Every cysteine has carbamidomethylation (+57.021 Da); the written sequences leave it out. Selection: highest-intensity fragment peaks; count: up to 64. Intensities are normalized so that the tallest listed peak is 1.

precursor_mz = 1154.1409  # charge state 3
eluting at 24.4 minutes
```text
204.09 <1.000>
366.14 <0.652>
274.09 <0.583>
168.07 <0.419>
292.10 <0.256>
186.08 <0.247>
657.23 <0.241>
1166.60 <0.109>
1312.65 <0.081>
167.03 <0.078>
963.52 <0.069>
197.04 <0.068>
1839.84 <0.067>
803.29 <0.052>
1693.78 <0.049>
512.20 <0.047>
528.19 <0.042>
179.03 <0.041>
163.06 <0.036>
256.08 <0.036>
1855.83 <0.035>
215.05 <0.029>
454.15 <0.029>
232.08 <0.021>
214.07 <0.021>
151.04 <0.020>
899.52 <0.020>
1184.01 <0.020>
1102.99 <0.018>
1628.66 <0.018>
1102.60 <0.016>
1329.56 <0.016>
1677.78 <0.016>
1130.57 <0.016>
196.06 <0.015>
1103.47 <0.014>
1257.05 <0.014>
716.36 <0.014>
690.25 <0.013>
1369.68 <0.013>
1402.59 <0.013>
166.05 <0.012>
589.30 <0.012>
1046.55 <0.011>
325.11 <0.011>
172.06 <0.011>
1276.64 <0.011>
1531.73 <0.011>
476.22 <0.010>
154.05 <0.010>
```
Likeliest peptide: NM(ox)TLLVEK, glycosylated (about 2497 Da of glycan, composition uncertain), 90%
Precursor neutral mass: 3459.401 Da
What each peak is:
  168.07 oxonium HexNAc-2H2O
  186.08 oxonium HexNAc-H2O
  204.09 oxonium HexNAc
  274.09 oxonium NeuAc-H2O
  292.10 oxonium NeuAc
  366.14 oxonium HexHexNAc
  476.22 b4
  512.20 oxonium HexHexNAcFuc
  528.19 oxonium Hex2HexNAc
  589.30 b5
  657.23 oxonium HexHexNAcNeuAc
  963.52 Y0
  1166.60 Y1
  1312.65 Y1+Fuc
  1369.68 Y2
  1531.73 Y3
  1693.78 Y4
  1855.83 Y5

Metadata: Proteolysis was carried out with trypsin. Fragment ions were generated by HCD.